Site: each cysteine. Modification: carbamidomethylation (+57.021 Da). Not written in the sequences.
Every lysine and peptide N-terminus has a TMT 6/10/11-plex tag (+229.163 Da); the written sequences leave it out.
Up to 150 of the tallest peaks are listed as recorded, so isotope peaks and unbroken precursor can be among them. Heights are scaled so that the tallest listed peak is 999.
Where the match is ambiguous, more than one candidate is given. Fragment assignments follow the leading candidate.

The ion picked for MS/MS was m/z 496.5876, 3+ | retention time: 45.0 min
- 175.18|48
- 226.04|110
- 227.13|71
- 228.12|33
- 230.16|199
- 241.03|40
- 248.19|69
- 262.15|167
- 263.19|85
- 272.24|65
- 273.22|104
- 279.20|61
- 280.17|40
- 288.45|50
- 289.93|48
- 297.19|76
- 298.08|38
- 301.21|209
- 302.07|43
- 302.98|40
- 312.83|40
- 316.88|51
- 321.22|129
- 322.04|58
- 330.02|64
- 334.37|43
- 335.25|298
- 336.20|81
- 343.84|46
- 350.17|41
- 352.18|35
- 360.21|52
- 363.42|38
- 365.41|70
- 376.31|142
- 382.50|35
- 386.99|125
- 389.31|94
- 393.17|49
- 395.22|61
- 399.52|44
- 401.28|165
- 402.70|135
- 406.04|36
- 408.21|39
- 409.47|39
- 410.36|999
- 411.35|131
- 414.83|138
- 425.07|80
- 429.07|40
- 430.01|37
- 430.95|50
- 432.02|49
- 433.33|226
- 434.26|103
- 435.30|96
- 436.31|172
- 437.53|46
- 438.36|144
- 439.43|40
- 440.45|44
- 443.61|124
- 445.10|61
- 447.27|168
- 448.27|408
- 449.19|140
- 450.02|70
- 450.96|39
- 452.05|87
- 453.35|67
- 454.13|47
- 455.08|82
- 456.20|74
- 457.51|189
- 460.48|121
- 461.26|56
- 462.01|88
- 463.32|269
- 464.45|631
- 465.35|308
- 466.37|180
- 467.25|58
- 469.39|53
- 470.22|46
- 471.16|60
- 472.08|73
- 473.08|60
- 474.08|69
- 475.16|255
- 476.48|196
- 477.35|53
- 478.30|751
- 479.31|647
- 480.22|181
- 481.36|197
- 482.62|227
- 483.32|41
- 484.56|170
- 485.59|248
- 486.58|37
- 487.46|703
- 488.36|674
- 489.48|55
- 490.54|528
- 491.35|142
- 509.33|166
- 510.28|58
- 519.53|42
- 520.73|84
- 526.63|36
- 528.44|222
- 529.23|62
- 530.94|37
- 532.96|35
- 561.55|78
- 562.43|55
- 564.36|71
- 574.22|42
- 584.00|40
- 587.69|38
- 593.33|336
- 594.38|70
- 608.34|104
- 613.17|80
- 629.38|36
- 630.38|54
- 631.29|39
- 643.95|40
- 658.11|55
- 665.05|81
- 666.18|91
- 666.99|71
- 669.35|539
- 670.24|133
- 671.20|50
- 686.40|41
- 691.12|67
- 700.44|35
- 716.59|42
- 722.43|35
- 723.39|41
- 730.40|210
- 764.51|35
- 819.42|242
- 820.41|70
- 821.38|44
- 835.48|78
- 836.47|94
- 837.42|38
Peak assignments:
- a1, 273.22
- b1, 301.21
- b4++, 335.25
- y1, 376.31
- y5++ or a2, 410.36
- y2, 433.33
- b2, 438.36
- b2 isotope, 439.43
- b6++, 448.27
- a3 or y6-H2O++, 481.36
- b3, 509.33
- b3 isotope, 510.28
- b7++, 528.44
- y3, 593.33
- b4, 669.35
- b4 isotope, 670.24
- y4, 722.43
- y5, 819.42
- y5 isotope, 820.41
Plausible peptides: {"AHACPECGK": 0.99}
PTMs: only the fixed ones
Elemental formula: C56[13C]8H104N16[15N]2O18S2
Precursor error: -1.1 ppm
Explained intensity: 25%
Protein match: Histone-lysine N-methyltransferase MECOM (MECOM, Q03112)
Position in protein: 347-355
Taxon: Homo sapiens
Neutral mass: 1486.741 Da
Residues the ladder does not order: none

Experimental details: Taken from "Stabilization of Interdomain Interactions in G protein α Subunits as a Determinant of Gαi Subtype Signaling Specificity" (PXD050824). The sample derives from Homo sapiens. The protease used was trypsin. Precursors were fragmented using CID; instrument: Orbitrap Fusion. Fragment masses are of low resolution, good to about 0.5 m/z.